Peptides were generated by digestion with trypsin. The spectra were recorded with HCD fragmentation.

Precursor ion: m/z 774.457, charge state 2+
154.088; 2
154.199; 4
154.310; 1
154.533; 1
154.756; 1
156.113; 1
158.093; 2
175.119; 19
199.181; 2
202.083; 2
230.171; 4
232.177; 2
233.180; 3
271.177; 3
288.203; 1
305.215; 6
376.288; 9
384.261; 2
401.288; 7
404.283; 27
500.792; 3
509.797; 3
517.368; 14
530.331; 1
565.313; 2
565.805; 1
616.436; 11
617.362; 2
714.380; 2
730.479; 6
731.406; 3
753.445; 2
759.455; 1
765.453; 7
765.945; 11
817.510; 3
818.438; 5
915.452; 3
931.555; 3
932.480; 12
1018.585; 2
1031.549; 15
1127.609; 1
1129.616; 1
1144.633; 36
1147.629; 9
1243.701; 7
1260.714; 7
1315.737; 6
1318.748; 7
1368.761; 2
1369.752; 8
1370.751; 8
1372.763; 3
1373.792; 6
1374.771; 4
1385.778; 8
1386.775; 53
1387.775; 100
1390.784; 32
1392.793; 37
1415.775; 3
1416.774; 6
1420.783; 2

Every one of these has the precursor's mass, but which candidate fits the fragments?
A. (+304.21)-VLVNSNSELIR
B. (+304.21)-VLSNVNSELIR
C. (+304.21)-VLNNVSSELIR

Select A ((+304.21)-VLVNSNSELIR). Matched b and y ions by option: 20 for A, 16 for B and 14 for C.

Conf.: 0.99
Matched peaks:
158.093,y1-NH3
175.119,y1
202.083,int. NS
271.177,y2-NH3
288.203,y2
305.215,cleaved tag
376.288,a1
384.261,y3-NH3
401.288,y3
404.283,b1
517.368,b2
530.331,y4
616.436,b3
617.362,y5
714.380,y6-NH3
730.479,b4
731.406,y6
765.453,parent-H2O²⁺
765.945,parent-NH3²⁺
817.510,b5
818.438,y7
915.452,y8-NH3
931.555,b6
932.480,y8
1018.585,b7
1031.549,y9
1127.609,y10-NH3
1129.616,b8-H2O
1144.633,y10
1147.629,b8
1260.714,b9
1373.792,b10